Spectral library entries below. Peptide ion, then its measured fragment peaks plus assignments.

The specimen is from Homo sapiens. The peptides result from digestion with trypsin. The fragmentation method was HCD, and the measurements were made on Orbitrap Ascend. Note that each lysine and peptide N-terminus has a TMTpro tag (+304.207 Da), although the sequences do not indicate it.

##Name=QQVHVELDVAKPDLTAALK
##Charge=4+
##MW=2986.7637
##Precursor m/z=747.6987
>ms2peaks
  x: 209.140 y: 8
  x: 305.215 y: 15 assignment: tag ion
  x: 385.235 y: 22
  x: 388.288 y: 17
  x: 399.233 y: 100 assignment: b(4)++
  x: 433.274 y: 18 assignment: b(1)
  x: 448.767 y: 30 assignment: b(5)++
  x: 451.320 y: 47 assignment: y(1)
  x: 504.346 y: 11 assignment: int(AK)
  x: 513.288 y: 60 assignment: b(6)++
  x: 561.333 y: 30 assignment: b(2)
  x: 564.405 y: 24 assignment: y(2)
  x: 569.831 y: 21 assignment: b(7)++
  x: 619.367 y: 48 assignment: b(11)+++
  x: 627.344 y: 67 assignment: b(8)++
  x: 632.405 y: 12 assignment: a(3)
  x: 635.441 y: 27 assignment: y(3)
  x: 660.400 y: 70 assignment: b(3)
  x: 676.876 y: 15 assignment: b(9)++
  x: 677.378 y: 15 assignment: b(9)++ isotope
  x: 690.395 y: 12
  x: 706.476 y: 20 assignment: y(4)
  x: 712.397 y: 12 assignment: b(10)++
  x: 718.440 y: 12 assignment: int(DVAK)
  x: 743.446 y: 9 assignment: precursor-NH3++++
  x: 782.995 y: 17 assignment: y(9)++
  x: 797.459 y: 11 assignment: b(4)
  x: 807.526 y: 16 assignment: y(5)
  x: 818.517 y: 21 assignment: y(10)++
  x: 868.051 y: 13 assignment: y(11)++
  x: 920.613 y: 18 assignment: y(6)
  x: 925.566 y: 18 assignment: y(12)++
  x: 928.553 y: 18 assignment: b(11)++
  x: 942.885 y: 10
  x: 960.569 y: 14
  x: 982.105 y: 16 assignment: y(13)++
  x: 1046.626 y: 18 assignment: y(14)++
  x: 1047.125 y: 29 assignment: y(14)++ isotope
  x: 1096.160 y: 11 assignment: y(15)++
  x: 1132.688 y: 72 assignment: y(8)
$$$$
Assignment confidence: firm, 99%